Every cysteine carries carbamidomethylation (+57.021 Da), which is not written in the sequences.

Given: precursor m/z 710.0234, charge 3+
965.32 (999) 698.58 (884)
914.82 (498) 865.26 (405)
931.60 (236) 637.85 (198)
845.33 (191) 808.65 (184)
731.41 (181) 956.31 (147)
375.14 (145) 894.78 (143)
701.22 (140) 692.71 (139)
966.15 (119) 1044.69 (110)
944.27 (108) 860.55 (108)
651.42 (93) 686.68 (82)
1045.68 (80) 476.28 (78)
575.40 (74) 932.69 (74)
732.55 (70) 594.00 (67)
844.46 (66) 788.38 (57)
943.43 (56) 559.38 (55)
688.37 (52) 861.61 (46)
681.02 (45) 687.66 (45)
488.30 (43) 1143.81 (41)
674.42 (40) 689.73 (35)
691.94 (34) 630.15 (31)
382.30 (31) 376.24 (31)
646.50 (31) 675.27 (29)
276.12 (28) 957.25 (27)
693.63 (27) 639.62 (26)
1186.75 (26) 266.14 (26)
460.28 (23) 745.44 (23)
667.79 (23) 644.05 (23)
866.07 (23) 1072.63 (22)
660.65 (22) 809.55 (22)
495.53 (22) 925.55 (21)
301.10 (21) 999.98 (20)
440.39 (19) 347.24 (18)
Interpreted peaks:
1186.75  y10
594.00  y10++
651.42  y11++ +N[+0.9840]
808.65  y14++ +NEA
865.26  y15++ +I
914.82  y16++ +V
965.32  y17++ +T
301.10  b3 +AQT
637.85  y17-H2O+++
382.30  b4-H2O
686.68  y18+++ or y12++
956.31  y17-H2O++ or y17-NH3++
Call: AQTVINEAN[+0.9840]GLKDYVNSYK
Confidence in the match: 0.90
Not ruled out: -
Mods: deamidation on N9; Molecular formula: C93H146N24O33; Monoisotopic mass: 2127.0484 Da; Error: -0.0 ppm; Share of listed intensity explained: 41%; Cleavages seen: 6 of 18; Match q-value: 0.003; Measured neutral mass: 2127.048 Da; Order not shown by the fragments: A1-Q2, N6-A8, G10-K19

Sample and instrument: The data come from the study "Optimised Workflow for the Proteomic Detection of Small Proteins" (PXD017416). The biological source of the sample is Bacillus subtilis subsp. subtilis str. 168. Sample conditions: strain: 168 trp+; material: cells; extract: trypsin digest; method: LTQ Orbitrap Elite, CID. The enzyme used for digestion was trypsin. Note that fragmentation was by CID. Expect fragment mass errors of up to 0.5 m/z.